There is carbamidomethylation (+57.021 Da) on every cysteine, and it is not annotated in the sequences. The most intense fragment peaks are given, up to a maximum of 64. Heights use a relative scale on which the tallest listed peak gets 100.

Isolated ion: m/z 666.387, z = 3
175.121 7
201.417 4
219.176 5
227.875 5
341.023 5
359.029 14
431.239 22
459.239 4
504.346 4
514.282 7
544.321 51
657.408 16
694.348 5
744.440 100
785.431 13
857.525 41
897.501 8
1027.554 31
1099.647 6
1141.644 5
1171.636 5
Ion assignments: 175.121: y1+ +R, 431.239: y3+ +QQ, 544.321: y4+ +I, 657.408: y5+ +L, 744.440: y6+ +S, 857.525: y7+ +L, 1099.647: y9+ +EI, 785.431: b7+, 1027.554: b9+ +LE, 514.282: b9++
Rank 1: MKEPLSVLEILSLIQQR
Reliability: 99%
Modified residues: none; Elemental formula: C89H157N23O26S; Theoretical neutral mass: 1996.1391 Da; Share of listed intensity explained: 83%; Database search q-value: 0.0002; Protein: Exocyst complex component 3-like protein 2 (EXOC3L2, Q2M3D2); Observed mass: 1996.139 Da; Order taken from the database: M1-V7

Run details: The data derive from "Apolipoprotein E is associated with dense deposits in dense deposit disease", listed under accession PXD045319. Derived from Homo sapiens. Sample conditions: material: laser-microdissected glomeruli (FFPE kidney biopsy); clinical group: C3 glomerulonephritis. The proteins had been digested by trypsin.